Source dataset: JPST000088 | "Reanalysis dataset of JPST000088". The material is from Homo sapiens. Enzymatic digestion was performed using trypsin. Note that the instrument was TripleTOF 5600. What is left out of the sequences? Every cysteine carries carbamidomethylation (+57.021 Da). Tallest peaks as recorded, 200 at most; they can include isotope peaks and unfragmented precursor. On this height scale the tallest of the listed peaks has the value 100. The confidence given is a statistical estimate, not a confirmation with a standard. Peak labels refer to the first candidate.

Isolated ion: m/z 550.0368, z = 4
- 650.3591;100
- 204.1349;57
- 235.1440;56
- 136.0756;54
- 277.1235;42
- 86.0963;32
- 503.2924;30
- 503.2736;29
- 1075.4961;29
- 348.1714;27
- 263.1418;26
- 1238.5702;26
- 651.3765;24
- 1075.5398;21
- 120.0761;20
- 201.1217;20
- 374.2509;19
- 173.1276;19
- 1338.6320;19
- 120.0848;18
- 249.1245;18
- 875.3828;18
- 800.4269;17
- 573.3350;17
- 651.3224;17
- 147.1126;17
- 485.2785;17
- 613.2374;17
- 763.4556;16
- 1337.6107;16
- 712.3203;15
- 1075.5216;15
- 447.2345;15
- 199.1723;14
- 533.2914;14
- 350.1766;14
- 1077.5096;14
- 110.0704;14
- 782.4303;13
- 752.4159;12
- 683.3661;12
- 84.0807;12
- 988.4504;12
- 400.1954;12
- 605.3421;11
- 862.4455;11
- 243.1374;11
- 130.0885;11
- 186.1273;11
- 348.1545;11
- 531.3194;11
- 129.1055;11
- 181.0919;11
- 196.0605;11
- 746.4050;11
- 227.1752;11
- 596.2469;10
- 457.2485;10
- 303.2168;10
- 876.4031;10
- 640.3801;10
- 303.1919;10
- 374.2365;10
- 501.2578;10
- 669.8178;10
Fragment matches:
147.1126	y1 +K
204.1349	y2 +G
374.2365	y4 +AV
503.2736	y5 +E
650.3591	y6 +F
263.1418	b2 +VY
350.1766	b3 +S
862.4455	b7
1337.6107	b11
130.0885	y1-NH3
485.2785	y5-H2O
243.1374	y5-H2O++
746.4050	y7-NH3
235.1440	a2
348.1545	FEA internal
400.1954	YVH internal
84.0807	imm(K-NH3)
86.0963	imm(L/I)
110.0704	imm(H)
136.0756	imm(Y)
Sequences that fit:
  VYSIYVHTVCDPLFEAVGK (firm, 99%)
PTMs: only the fixed ones
Calculated mass: 2196.0925 Da
Bonds covered: 9 of 18
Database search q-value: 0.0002
Protein match: Caveolin-1 (CAV1, Q03135)
Position in protein: 147-165
Species: Homo sapiens
Order not fixed by the main ion series: V1-Y2, I4-H7, T8-D11, P12-L13, A16-V17